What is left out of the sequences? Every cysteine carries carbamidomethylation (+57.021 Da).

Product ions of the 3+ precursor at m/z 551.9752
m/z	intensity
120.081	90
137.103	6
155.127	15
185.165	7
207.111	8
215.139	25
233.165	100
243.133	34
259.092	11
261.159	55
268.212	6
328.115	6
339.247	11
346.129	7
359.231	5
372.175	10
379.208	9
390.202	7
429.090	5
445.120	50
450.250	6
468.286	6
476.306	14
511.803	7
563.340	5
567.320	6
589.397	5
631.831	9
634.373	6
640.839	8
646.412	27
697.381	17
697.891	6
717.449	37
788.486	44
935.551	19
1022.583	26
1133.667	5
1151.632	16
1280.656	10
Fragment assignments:
ion	m/z
y1	155.127
y2	268.212
y3	339.247
y4	476.306
y5	589.397
y6	646.412
y7	717.449
y7++	359.231
y8	788.486
y9	935.551
y9++	468.286
y10	1022.583
y10++	511.803
y11	1151.632
y12	1280.656
y12++	640.839
y13++	697.381
b2	261.159
y11-H2O++	567.320
y12-H2O++	631.831
a2	233.165
int LE-CO	215.139
int LE	243.133
int EE	259.092
int LEE	372.175
int AGLH	379.208
int FLE	390.202
immonium F	120.081
Best match: LFLEESFAAGLHALK(+8.01), probability 99%
Modifications: a heavy SILAC label on K15
Calculated monoisotopic mass: 1652.9017 Da
Precursor error: +1.2 ppm
Share of listed intensity explained: 84%
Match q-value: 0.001
From protein: Phosphoserine aminotransferase (serC, Q8XEA7)
Residues: 312-326
Protein's organism: Escherichia coli
Observed mass: 1652.904 Da
Residues the ladder does not order: L1-F2

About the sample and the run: Species sampled: Escherichia coli. The study combines massively parallel reporter assays, DNA affinity chromatography with SILAC mass spectrometry, and information-theoretic modelling to dissect bacterial promoters in Escherichia coli. Promoter DNA regions, such as those of dgoR and purT, are used as baits to identify the transcription factors that bind them, with scrambled DNA as a control. The enzyme used for digestion was trypsin. Run on LTQ Orbitrap Elite, fragmented with HCD.